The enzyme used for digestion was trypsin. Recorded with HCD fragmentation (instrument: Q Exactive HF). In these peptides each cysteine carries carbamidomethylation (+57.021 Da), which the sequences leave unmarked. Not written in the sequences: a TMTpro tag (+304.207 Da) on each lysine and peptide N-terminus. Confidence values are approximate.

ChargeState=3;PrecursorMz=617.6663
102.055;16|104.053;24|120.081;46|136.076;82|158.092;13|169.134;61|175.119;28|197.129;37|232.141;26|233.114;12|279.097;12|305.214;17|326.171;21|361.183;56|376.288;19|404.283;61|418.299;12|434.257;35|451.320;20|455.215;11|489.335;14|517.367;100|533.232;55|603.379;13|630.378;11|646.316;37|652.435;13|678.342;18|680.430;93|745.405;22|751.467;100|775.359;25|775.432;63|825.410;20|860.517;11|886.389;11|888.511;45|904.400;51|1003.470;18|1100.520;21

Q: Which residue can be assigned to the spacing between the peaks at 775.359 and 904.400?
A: The difference is 129.041, which corresponds to glutamate (E), residue mass 129.043.

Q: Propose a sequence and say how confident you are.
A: VLYAPVEEIGDEGR
ID confidence: almost certain, 99%
Other contenders: none in contention

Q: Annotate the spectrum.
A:
ion	m/z
Imm-E	102.06
Imm-Y	136.08
y1-NH3	158.09
PV-CO internal	169.13
y1	175.12
PV internal	197.13
y2	232.14
tag ion	305.21
PVE internal	326.17
y3	361.18
a1	376.29
b1	404.28
PVEE internal	455.22
b2	517.37
y5	533.23
y6	646.32
a3	652.44
b3	680.43
b4	751.47
y7	775.36
y8-H2O	886.39
y8	904.40
y9	1003.47
y10	1100.52

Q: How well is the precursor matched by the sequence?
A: Compared with the calculated m/z (617.6655), the error amounts to +1.3 ppm.

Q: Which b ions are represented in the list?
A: b1, b2, b3 and b4.